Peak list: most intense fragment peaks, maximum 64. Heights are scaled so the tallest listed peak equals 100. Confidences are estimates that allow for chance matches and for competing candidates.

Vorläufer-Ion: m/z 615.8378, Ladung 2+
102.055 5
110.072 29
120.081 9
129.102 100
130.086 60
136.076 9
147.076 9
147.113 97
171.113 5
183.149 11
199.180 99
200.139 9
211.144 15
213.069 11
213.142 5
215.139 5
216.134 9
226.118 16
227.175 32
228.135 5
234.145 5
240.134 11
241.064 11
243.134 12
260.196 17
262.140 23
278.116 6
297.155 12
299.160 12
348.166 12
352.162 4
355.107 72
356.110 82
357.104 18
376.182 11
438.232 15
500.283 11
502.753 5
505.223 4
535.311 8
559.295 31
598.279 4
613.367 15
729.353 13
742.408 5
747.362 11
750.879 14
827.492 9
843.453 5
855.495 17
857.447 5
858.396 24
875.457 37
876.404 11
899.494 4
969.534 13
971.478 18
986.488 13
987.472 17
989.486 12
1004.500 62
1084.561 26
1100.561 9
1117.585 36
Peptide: ILETRLENDK, 99%
Formula: C52H91N15O19
Error: -0.4 ppm
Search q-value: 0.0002
From protein: Conserved oligomeric Golgi complex subunit 6 (Cog6, Q8R3I3)
Taxon: Mus musculus
Stretches of unproven order: T4-R5
Annotated peaks:
129.102	y(1)-H2O
199.180	a(2)
147.113	y(1)
1004.500	y(8)
130.086	y(1)-NH3
875.457	y(7)
1117.585	y(9)
227.175	b(2)
559.295	y(9)²⁺
1084.561	b(9)
262.140	y(2)
855.495	b(7)
987.472	y(8)-NH3
438.232	y(7)²⁺
613.367	b(5)
969.534	b(8)
986.488	y(8)-H2O
243.134	internal LE
500.283	internal LETR
376.182	y(3)
827.492	a(7)
1100.561	y(9)-NH3
102.055	E immonium
215.139	internal LE-CO
502.753	y(8)²⁺
857.447	y(7)-H2O
505.223	y(4)

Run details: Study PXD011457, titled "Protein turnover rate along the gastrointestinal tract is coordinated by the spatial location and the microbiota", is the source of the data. This sample is of Mus musculus origin. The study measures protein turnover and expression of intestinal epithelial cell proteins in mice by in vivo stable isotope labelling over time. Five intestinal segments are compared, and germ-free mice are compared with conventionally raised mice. The proteins underwent trypsin digestion. Fragmentation: HCD.